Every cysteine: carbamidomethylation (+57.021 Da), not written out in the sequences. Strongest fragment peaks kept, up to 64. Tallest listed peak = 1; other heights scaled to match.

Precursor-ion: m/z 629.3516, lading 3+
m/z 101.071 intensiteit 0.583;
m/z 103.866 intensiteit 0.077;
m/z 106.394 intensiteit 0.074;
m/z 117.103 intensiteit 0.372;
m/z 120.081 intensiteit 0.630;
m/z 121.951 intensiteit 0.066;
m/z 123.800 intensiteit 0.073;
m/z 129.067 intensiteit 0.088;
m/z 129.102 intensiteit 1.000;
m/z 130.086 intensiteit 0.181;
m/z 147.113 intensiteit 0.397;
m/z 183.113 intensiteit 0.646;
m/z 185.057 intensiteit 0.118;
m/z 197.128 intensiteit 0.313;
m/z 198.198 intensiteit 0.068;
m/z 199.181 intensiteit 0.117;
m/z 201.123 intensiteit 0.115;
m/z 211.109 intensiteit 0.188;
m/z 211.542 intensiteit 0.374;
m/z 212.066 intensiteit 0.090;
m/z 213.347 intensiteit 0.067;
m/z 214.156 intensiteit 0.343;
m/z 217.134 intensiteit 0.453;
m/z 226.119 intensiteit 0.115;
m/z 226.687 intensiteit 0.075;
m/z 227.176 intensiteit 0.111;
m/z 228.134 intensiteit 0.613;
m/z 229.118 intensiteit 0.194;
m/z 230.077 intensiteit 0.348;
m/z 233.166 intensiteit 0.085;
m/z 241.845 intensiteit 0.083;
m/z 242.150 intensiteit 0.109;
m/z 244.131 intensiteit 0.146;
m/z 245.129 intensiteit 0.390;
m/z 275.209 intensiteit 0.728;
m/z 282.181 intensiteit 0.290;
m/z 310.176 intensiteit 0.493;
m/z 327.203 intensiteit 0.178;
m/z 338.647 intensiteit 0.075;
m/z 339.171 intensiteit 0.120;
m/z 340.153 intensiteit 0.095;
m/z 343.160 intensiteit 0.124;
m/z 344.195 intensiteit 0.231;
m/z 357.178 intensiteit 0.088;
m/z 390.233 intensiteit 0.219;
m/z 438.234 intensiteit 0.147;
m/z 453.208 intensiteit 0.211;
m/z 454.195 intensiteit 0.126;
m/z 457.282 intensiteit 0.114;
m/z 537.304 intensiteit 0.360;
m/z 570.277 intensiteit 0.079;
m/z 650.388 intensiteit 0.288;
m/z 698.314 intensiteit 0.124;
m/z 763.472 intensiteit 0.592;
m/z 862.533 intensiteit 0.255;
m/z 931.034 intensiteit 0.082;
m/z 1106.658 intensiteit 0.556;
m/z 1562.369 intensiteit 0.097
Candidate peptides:
- [Gln->pyro-Glu]-QVVQLDNPFVLLFDKK (prob. 99%)
Theoretical neutral mass: 1885.0349 Da | Cleavages seen: 11 of 15 | From protein: Chaperonin GroEL (groEL, Q0KDR7) | Residues: 211-226 | Residues whose order the peaks leave open: Q1-V2, L5-N7, P8-F9
Matched peaks:
y1 147.113
y2 275.209
y3 390.233
y4 537.304
y5 650.388
y6 763.472
y7 862.533
y9 1106.658
b2 211.109
b3 310.176
b4 438.234
y1-H2O 129.102
y1-NH3 130.086
a2 183.113
a3 282.181
internal LL-CO 199.181
internal LD-CO 201.123
internal QL-CO 214.156
internal PF-CO 217.134
internal LL 227.176
internal VQ 228.134
internal LD 229.118
internal DN 230.077
internal QL 242.150
internal DK 244.131
internal PF 245.129
internal VVQ 327.203
internal LDN 343.160
internal PFV 344.195
internal QLD 357.178
internal PFVL 457.282
immonium Q 101.071
immonium F 120.081

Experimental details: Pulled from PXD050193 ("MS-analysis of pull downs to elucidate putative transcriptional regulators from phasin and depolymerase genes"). This one is from Cupriavidus necator H16. Sample conditions: strain: Re2058/pCB113 (derived from H16); material: promoter pull-down eluate from crude protein extract; medium: mineral salts medium with canola oil and urea; treatment: promoter DNA pull-down. Digestion was done with trypsin. The spectra were recorded on Q Exactive HF. Multiply charged fragments may be listed at their singly charged m/z, since the data were charge-deconvoluted.